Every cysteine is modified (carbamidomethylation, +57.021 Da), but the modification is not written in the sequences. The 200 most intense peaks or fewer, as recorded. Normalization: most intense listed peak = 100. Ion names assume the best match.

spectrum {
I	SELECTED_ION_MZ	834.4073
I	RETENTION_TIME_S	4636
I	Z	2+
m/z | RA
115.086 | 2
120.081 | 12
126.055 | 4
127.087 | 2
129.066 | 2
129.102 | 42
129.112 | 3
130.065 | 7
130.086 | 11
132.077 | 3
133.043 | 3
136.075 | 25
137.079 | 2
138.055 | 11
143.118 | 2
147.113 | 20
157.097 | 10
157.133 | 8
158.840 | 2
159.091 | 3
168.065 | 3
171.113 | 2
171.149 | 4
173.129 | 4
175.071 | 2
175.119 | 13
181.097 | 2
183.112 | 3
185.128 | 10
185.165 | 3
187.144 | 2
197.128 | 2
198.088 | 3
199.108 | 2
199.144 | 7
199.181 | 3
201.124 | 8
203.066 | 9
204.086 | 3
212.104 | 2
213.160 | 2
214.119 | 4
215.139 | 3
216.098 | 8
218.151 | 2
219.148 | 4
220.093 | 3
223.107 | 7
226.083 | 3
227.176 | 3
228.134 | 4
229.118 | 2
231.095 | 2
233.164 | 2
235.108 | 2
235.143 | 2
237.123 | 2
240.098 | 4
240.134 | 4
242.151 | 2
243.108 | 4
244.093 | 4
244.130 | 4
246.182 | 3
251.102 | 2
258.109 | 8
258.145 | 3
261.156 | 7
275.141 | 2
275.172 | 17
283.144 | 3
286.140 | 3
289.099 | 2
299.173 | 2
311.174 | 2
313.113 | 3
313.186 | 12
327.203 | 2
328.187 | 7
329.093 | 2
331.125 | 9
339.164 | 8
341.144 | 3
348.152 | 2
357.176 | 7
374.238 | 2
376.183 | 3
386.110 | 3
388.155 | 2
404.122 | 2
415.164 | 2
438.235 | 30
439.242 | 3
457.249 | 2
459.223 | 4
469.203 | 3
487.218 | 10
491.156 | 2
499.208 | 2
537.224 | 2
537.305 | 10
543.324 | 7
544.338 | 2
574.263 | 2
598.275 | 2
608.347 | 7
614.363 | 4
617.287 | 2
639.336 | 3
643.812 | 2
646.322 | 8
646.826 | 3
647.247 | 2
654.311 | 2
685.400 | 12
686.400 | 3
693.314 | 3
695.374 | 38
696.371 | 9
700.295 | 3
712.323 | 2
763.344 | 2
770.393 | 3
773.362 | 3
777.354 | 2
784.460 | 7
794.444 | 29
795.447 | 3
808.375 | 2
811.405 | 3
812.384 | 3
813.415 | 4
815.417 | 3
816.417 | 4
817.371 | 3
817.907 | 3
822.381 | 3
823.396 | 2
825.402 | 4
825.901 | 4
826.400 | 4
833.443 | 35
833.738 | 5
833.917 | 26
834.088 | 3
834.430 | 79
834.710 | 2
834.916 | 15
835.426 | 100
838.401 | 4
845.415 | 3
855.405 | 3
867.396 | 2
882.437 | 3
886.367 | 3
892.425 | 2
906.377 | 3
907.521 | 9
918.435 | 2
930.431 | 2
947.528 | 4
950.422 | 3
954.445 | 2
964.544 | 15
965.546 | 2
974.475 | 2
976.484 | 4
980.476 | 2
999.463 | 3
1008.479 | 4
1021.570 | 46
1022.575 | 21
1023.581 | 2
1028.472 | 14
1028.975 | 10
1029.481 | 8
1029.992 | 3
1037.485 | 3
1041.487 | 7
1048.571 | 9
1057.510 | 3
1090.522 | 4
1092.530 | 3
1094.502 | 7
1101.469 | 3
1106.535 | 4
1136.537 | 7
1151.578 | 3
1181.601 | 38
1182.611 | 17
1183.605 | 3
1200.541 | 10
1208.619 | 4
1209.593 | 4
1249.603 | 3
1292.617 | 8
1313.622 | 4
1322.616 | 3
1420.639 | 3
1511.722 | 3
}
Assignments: 147.113 -> y1; 218.151 -> y2; 275.172 -> y3; 438.235 -> y4; 537.305 -> y5; 608.347 -> y6; 695.374 -> y7; 794.444 -> y8; 907.521 -> y9; 964.544 -> y10; 1021.570 -> y11; 1181.601 -> y12; 1511.722 -> y15; 157.097 -> b2; 244.130 -> b3; 487.218 -> b5; 647.247 -> b6; 130.086 -> y1-NH3; 201.124 -> y2-NH3; 258.145 -> y3-NH3; 947.528 -> y10-NH3; 646.322 -> y13-H2O++; 341.144 -> b4-H2O; 469.203 -> b5-H2O; 129.102 -> a2; 459.223 -> a5; 825.402 -> p-H2O++; 129.066 -> int. GA; 143.118 -> int. GL-CO; 171.113 -> int. GL; 175.071 -> int. SD-CO; 185.165 -> int. LV-CO; 203.066 -> int. SD; 213.160 -> int. LV; 216.098 -> int. DQ-CO; 228.134 -> int. GGL; 244.093 -> int. DQ; 289.099 -> int. QC; 313.113 -> int. SDQ-H2O; 327.203 -> int. GGLV; 331.125 -> int. SDQ; 404.122 -> int. DQC; 491.156 -> int. SDQC; 133.043 -> imm(C(cam)); 136.075 -> imm(Y); 137.079 -> imm(Y) isotope; 439.242 -> y4 isotope; 646.826 -> y13-H2O++ isotope; 795.447 -> y8 isotope; 825.901 -> p-H2O++ isotope; 826.400 -> p-H2O++ 2nd isotope; 965.546 -> y10 isotope; 1022.575 -> y11 isotope; 1023.581 -> y11 2nd isotope; 1182.611 -> y12 isotope; 1183.605 -> y12 2nd isotope
Candidates, best first:
1. GVSDQCGGLVSAVYGAK	0.99
Mods: only the fixed ones
Explained intensity: 40%

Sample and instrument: Peptides were generated by digestion with trypsin.